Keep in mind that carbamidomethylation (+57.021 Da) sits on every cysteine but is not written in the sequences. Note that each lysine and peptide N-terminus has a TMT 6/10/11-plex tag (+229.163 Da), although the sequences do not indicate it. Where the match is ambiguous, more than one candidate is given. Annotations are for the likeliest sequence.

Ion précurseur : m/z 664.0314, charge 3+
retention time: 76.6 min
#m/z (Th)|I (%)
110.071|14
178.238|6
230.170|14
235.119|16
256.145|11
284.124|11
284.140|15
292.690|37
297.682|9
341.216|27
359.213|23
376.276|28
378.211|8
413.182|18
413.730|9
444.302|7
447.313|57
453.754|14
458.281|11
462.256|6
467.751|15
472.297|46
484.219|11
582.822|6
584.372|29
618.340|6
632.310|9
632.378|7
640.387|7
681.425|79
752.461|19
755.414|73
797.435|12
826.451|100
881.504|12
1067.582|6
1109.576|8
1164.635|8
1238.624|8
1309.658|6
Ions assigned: 376.276 = y1, 447.313 = y2, 584.372 = y3, 292.690 = y3 2+, 681.425 = y4, 341.216 = y4 2+, 752.461 = y5, 881.504 = y6, 1067.582 = y7, 1164.635 = y8, 582.822 = y8 2+, 618.340 = y9 2+, 359.213 = b1, 472.297 = b2, 640.387 = b4, 755.414 = b5, 826.451 = b6, 1109.576 = b8, 1238.624 = b9, 1309.658 = b10, 444.302 = a2, 235.119 = internal PH, 256.145 = internal PW-CO, 284.124 = internal PAD, 284.140 = internal PW, 413.182 = internal PWE, 484.219 = internal APWE, 110.071 = imm. H, 230.170 = cleaved tag
Peptide: EIPADAPWEAPHAK, 99%
Modifications: only the fixed ones; Error: -0.1 ppm; Bond coverage: 12 of 13; Protein's organism: Felis catus

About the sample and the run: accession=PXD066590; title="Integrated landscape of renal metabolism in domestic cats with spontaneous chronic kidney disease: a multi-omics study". The sample originates from Felis catus. Conditions of this sample: material: kidney medulla. Cleaved with trypsin. Spectrometer: Orbitrap Fusion Lumos.